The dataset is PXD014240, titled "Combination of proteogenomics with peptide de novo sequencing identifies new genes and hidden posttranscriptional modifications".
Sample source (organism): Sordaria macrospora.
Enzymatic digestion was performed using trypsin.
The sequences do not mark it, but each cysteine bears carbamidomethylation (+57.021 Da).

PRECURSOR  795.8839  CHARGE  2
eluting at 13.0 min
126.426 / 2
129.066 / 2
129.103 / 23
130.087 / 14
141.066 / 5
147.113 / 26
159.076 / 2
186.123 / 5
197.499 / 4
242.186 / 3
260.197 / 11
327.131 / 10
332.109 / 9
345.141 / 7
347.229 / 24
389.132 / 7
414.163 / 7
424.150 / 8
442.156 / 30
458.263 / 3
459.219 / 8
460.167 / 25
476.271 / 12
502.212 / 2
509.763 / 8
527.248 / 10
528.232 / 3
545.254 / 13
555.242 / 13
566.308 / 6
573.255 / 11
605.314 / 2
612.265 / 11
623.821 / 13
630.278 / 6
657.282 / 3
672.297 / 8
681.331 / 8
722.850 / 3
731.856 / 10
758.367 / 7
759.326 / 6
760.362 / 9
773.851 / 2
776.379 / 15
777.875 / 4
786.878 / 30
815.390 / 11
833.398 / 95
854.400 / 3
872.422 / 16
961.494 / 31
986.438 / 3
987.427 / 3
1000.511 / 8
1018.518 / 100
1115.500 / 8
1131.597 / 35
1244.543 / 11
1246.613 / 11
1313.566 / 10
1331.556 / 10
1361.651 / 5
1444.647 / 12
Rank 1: AGTDDLGKGGNEESLK
Certainty: 99%
Other contenders: none
Modifications: none
Precursor error: -0.0 ppm
Share of listed intensity explained: 91%
Bonds covered: 15 of 15
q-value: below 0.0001
Source protein: Superoxide dismutase [Cu-Zn] (SMACR_05035, A0A8S9A5J0)
Residues: 122-137
Measured neutral mass: 1589.753 Da
Termini: one end was not made by the enzyme
Residues whose order the peaks leave open: none
Ions assigned: 1018.518 (y10), 833.398 (y8), 1131.597 (y11), 961.494 (y9), 442.156 (b5-H2O), 786.878 (precursor-H2O++), 147.113 (y1), 460.167 (b5), 347.229 (y3), 129.103 (y1-H2O), 872.422 (b10), 776.379 (y7), 130.087 (y1-NH3), 623.821 (y12++), 555.242 (b6-H2O), 545.254 (a6), 476.271 (y4), 1444.647 (b15), 1246.613 (y12), 815.390 (b9), 260.197 (y2), 1244.543 (b13), 612.265 (b7-H2O), 573.255 (b6), 1331.556 (b14), 731.856 (y14++), 1313.566 (b14-H2O), 327.131 (b4-H2O), 760.362 (y15++), 332.109 (internal-TDD), 1000.511 (y10-H2O), 509.763 (y10++), 1115.500 (b12), 681.331 (y13++), 345.141 (b4), 389.132 (internal-GTDD), 758.367 (b8), 566.308 (y11++), 630.278 (b7), 141.066 (internal-GT-H2O), 186.123 (internal-GK), 1361.651 (y13), 854.400 (b10-H2O), 458.263 (y4-H2O), 657.282 (b14-H2O++), 722.850 (y14-H2O++), 242.186 (y2-H2O), 129.066 (b2), 159.076 (internal-GT), 605.314 (y5)